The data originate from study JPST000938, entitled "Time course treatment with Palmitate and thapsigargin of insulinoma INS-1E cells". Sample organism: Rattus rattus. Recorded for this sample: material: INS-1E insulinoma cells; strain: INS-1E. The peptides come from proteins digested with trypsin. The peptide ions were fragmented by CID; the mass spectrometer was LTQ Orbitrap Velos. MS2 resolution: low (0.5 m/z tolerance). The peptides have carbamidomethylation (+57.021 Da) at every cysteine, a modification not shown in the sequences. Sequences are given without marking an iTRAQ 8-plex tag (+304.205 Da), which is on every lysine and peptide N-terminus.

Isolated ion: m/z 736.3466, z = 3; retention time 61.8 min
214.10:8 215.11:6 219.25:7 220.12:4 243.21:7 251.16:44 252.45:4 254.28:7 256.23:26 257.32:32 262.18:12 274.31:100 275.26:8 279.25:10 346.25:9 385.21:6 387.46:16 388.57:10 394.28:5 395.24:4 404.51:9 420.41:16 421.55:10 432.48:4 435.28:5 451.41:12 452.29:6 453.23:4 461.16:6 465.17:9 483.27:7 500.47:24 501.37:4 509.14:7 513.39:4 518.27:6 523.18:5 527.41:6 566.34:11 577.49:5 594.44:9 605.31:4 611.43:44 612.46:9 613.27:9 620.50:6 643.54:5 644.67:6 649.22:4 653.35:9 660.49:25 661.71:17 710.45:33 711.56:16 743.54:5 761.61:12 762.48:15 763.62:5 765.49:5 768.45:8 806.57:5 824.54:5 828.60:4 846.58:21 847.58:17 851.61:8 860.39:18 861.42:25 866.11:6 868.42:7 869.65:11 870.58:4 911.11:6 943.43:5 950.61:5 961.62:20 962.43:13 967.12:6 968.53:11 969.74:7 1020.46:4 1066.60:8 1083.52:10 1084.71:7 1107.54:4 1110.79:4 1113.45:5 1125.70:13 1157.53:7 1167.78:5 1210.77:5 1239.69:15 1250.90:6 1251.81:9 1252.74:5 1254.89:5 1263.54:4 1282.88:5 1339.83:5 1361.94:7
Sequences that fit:
  M[Oxidation]NSDTVDYDDACLIVR (0.99)
Calculated monoisotopic mass: 2206.0189 Da | Precursor mass error: -0.4 ppm | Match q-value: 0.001 | Protein match: Nipped-B protein (Nipbl, A0A0G2K0J4) | Residues: 1737-1752 | Measured neutral mass: 2206.018 Da | Order not fixed by the main ion series: M1-N2, T5-V6, D10-A11, V15-R16
Peak labels:
251.16,y4²⁺
256.23,y2-H2O
257.32,y2-NH3
274.31,y2
387.46,y3
500.47,y4
501.37,y4 isotope
566.34,b2
611.43,y10-H2O²⁺
620.50,y10²⁺
653.35,b3
660.49,y5
768.45,b4
828.60,y7-H2O
846.58,y7
869.65,b5 or y15-H2O²⁺
911.11,b13²⁺
950.61,b6-H2O
961.62,y8
962.43,y8 isotope
968.53,b6
1066.60,b7-NH3
1083.52,b7
1084.71,b7 isotope
1239.69,y10